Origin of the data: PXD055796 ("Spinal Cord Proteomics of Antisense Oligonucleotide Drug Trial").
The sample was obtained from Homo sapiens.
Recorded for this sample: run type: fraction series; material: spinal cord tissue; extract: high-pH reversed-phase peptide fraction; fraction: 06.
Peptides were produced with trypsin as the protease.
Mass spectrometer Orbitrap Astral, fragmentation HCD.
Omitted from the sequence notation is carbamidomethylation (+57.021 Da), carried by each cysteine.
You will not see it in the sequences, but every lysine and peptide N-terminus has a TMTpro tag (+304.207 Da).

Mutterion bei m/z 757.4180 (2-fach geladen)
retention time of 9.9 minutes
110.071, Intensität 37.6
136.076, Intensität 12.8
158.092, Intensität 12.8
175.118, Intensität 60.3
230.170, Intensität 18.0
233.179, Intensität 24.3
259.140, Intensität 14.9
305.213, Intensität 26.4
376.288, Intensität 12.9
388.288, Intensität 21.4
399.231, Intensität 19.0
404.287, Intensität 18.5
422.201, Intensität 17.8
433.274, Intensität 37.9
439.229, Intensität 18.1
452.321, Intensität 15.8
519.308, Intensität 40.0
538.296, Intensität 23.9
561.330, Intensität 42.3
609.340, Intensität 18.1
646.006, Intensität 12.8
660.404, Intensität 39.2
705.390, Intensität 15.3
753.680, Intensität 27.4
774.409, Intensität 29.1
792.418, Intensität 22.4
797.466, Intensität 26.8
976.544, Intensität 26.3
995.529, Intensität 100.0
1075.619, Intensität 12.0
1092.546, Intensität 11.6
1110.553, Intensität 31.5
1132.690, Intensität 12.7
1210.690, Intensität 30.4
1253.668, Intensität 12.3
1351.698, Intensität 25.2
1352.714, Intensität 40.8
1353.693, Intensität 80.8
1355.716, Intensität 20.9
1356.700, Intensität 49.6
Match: VDWSIAVYTR
Confidence in the match: secure, 99%
Modifications: only the fixed ones; Explained intensity: 47%; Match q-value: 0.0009; Protein: Staphylococcal nuclease domain-containing protein 1 (SND1, Q7KZF4); Residues: 297-306; Neutral mass: 1512.821 Da; Specificity: one end was not made by the enzyme; Residues whose order the peaks leave open: Y8-T9
Fragment matches: y8 (995.529), y1 (175.118), b2 (519.308), y9 (1110.553), b4-H2O (774.409), cleaved tag (305.213), b6 (976.544), y4 (538.296), b4 (792.418), b1 (404.287), y3 (439.229), y5 (609.340), y3-NH3 (422.201), b3 (705.390), y2-NH3 (259.140), a1 (376.288), immonium Y (136.076), y1-NH3 (158.092), b7 (1075.619), y9-H2O (1092.546)